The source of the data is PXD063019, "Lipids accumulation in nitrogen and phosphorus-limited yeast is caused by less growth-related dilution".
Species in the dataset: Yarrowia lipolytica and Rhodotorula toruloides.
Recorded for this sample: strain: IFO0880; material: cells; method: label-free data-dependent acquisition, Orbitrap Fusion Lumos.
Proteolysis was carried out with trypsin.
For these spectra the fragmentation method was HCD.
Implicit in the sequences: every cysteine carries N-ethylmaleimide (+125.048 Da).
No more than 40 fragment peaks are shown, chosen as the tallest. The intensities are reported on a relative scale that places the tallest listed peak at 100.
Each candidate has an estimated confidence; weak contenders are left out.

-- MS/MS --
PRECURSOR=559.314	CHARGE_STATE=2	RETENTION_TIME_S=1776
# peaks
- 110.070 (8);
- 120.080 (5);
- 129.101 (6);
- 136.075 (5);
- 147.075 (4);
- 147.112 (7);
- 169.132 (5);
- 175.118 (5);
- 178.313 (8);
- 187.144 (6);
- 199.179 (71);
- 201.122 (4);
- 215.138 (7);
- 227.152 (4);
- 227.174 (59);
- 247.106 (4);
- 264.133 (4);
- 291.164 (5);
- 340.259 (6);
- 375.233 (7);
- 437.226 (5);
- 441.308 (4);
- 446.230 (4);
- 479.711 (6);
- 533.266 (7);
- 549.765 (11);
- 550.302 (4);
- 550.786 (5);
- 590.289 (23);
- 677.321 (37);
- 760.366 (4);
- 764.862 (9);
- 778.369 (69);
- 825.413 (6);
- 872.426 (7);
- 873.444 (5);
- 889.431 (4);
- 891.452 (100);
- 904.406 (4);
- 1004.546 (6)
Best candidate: IIITSGGGGASGK
Estimated confidence: 99%
Lower-ranked matches: none found
Modifications: none | Monoisotopic mass: 1116.6139 Da | Matched intensity: 79% | Bond coverage: 8 of 12
Peaks accounted for:
129.101: y1-H2O+
147.112: y1+
187.144: int IT-CO
199.179: a2+
215.138: int IT
227.174: b2+
291.164: y3+
340.259: b3+
437.226: y11-H2O++
441.308: b4+
446.230: y11++
533.266: y7+
550.302: precursor-H2O++
590.289: y8+
677.321: y9+
760.366: y10-H2O+
778.369: y10+
873.444: y11-H2O+
891.452: y11+
1004.546: y12+